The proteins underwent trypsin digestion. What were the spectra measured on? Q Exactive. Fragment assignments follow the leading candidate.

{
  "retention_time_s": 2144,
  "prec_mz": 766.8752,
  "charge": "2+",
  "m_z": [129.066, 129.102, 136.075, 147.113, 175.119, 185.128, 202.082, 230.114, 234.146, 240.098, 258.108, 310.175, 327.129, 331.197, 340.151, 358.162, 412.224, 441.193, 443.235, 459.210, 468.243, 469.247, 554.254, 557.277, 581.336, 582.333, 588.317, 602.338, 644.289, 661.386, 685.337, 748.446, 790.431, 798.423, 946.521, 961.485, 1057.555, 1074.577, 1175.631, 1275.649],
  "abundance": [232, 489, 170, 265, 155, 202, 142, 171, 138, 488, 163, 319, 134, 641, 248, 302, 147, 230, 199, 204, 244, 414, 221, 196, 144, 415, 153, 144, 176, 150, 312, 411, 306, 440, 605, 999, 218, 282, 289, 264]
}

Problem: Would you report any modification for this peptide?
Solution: No, nothing to report.

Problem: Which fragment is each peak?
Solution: y1+ +R 175.12; y4+ +GPN 443.24; y5+ +N 557.28; y6+ +Q 685.34; y7+ +L 798.42; y8+ +Y 961.49; y9+ +I 1074.58; y11+ +SN 1275.65; b2+ +EQ 258.11; y9-NH3+ 1057.56; b2-H2O+ 240.10; b3-H2O+ 327.13; b5-H2O+ 554.25; a2+ 230.11; immonium Y 136.08

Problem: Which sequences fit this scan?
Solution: EQSNIYLQNGPNR (99%)

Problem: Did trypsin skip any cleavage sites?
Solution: Missed sites: 0.

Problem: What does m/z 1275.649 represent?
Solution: m/z 1275.649 is due to y11+, that is, the last 11 residues (SNIYLQNGPNR), charge 1+.

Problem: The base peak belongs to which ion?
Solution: The annotation at m/z 961.485 is y8+, which stands for the last 8 residues (YLQNGPNR), charge 1+.

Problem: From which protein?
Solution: Ceruloplasmin (I3VKE6), residues 50 to 62 (shared; other genes: 3).